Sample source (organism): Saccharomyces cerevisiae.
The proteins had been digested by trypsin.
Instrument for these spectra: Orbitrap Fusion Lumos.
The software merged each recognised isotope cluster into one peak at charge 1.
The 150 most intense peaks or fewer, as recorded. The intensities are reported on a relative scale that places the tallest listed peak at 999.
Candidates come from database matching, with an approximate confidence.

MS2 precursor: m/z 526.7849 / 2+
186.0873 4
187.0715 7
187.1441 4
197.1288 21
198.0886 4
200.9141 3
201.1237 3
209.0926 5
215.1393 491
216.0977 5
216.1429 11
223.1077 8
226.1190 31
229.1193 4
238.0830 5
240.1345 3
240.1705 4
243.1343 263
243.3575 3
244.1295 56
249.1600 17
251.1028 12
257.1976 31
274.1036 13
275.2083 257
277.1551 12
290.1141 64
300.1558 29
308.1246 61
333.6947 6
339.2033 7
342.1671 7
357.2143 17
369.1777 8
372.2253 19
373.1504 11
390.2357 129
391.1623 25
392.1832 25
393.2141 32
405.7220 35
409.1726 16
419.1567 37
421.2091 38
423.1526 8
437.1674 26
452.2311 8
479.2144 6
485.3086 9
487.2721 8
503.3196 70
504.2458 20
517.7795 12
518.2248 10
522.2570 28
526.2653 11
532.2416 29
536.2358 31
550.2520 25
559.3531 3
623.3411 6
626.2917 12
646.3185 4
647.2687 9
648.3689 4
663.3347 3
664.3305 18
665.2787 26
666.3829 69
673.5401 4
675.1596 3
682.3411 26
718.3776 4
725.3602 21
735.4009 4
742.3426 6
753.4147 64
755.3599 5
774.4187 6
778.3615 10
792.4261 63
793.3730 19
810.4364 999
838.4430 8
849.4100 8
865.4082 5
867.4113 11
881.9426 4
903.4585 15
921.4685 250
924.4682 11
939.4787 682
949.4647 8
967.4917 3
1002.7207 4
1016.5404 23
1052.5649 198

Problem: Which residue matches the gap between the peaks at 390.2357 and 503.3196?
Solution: The gap comes to 113.0839. The residue that fits is leucine or isoleucine (L/I), residue mass 113.0841.

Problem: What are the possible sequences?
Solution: IEGSYIDKK
Reliability: almost certain, 99%

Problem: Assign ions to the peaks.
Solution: 810.4364 (y7); 939.4787 (y8); 215.1393 (a2); 243.1343 (b2); 275.2083 (y2); 921.4685 (y8-H2O); 1052.5649 (prec); 390.2357 (y3); 503.3196 (y4); 666.3829 (y5); 290.1141 (internal GSY-H2O); 753.4147 (y6); 792.4261 (y7-H2O); 308.1246 (internal GSY); 244.1295 (internal DK); 421.2091 (internal GSYI); 405.7220 (y7^2); 257.1976 (y2-H2O); 532.2416 (b5-H2O); 300.1558 (b3); 522.2570 (a5); 437.1674 (internal EGSY); 392.1832 (internal YID); 550.2520 (b5); 372.2253 (y3-H2O); 249.1600 (internal YI-CO); 357.2143 (internal IDK); 274.1036 (internal EGS); 517.7795 (prec-H2O^2); 251.1028 (internal SY); 277.1551 (internal YI); 216.1429 (a2 M+1); 778.3615 (b7); 485.3086 (y4-H2O); 223.1077 (internal SY-CO); 369.1777 (b4-H2O); 187.0715 (internal EG); 479.2144 (internal SYID); 333.6947 (y5^2); 735.4009 (y6-H2O); 229.1193 (internal ID); 648.3689 (y5-H2O); 663.3347 (b6); 201.1237 (internal ID-CO)

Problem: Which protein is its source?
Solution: Small ribosomal subunit protein uS17A (RPS11A, P0CX47), residues 49 to 57.

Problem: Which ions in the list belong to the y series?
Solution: y2, y3, y4, y5, y6, y7 and y8.

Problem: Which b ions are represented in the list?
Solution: b2, b3, b5, b6 and b7.

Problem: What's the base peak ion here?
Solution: m/z 810.4364, ion y7, the last 7 residues (GSYIDKK), charge 1+.